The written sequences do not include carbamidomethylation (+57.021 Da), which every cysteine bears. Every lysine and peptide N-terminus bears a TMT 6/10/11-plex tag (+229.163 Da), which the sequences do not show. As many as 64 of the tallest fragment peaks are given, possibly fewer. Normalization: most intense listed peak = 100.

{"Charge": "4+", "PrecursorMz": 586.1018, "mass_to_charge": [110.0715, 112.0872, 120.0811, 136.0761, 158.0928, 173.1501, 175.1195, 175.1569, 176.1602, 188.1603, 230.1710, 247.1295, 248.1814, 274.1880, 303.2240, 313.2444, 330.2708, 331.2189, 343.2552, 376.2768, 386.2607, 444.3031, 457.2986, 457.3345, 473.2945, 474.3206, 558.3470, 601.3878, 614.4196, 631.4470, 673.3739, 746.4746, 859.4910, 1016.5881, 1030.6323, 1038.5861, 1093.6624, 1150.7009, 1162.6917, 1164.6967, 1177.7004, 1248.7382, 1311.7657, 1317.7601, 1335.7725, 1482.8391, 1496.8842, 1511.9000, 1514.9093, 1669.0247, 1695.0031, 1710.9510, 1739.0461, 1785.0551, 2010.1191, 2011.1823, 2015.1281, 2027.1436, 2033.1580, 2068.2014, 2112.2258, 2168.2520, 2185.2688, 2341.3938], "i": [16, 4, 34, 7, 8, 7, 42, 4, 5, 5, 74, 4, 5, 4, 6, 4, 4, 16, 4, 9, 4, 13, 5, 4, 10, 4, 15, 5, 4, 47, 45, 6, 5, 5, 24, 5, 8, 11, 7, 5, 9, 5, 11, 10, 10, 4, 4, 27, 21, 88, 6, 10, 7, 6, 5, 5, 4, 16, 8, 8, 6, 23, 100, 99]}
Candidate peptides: {"TLNN(deam)KFASFIDKVR": 0.99}
Modifications: deamidation on N4 | Chemical formula: C99[13C]12H180N23[15N]3O28 | Precursor error: +0.3 ppm | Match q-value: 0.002 | Precursor neutral mass: 2340.378 Da | Order not shown by the fragments: none
What each peak is: 112.0872: imm(R-NH3) | 120.0811: imm(F) | 158.0928: y(1)-NH3 | 175.1195: y(1) | 230.1710: whole tag | 274.1880: y(2) | 303.2240: a(1) | 331.2189: b(1) | 444.3031: b(2) | 457.3345: int(KV) | 473.2945: int(N(deam)K) | 558.3470: b(3) | 614.4196: y(3)-NH3 | 631.4470: y(3) | 673.3739: b(4) | 746.4746: y(4) | 1030.6323: b(5) | 1093.6624: y(7) | 1164.6967: y(8) | 1177.7004: b(6) | 1248.7382: b(7) | 1311.7657: y(9) | 1317.7601: b(8)-H2O | 1335.7725: b(8) | 1482.8391: b(9) | 1669.0247: y(10) | 1710.9510: b(11) | 2011.1823: y(13) | 2068.2014: b(12) | 2341.3938: precursor

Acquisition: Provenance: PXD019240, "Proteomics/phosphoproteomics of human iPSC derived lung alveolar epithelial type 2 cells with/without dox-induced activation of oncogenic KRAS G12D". Derived from Homo sapiens. The enzyme used for digestion was trypsin. Data were collected on Q Exactive HF-X. Where isotope peaks gave a fragment's charge, it was converted to its singly charged m/z.